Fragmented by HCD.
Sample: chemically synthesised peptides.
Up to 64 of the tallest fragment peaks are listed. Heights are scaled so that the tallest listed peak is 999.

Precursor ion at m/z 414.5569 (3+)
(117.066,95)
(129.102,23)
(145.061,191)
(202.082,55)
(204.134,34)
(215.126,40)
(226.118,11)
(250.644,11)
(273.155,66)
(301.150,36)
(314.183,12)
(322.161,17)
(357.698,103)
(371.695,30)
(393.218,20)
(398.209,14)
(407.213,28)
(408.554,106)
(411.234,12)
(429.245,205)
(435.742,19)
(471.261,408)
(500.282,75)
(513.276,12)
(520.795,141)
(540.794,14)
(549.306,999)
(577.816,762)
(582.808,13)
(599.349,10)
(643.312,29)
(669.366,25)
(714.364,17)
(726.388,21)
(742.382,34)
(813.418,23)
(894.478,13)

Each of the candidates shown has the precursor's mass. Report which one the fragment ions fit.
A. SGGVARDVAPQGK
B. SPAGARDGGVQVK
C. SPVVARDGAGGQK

A = SGGVARDVAPQGK.

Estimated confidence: 99%
Fragment matches:
- 117.066: a2
- 129.102: y1-18
- 145.061: b2
- 202.082: b3
- 204.134: y2
- 215.126: y4^2+
- 226.118: internal PQ
- 250.644: y5^2+
- 273.155: a4
- 301.150: b4
- 314.183: y3-18
- 322.161: b7^2+
- 371.695: b8^2+
- 398.209: b9-18^2+
- 407.213: b9^2+
- 408.554: precursor-18^3+
- 411.234: y4-18
- 429.245: y4
- 435.742: y8^2+
- 471.261: y9^2+
- 500.282: y5
- 520.795: y10^2+
- 540.794: y11-17^2+
- 549.306: y11^2+
- 577.816: y12^2+
- 599.349: y6
- 643.312: b7
- 742.382: b8
- 813.418: b9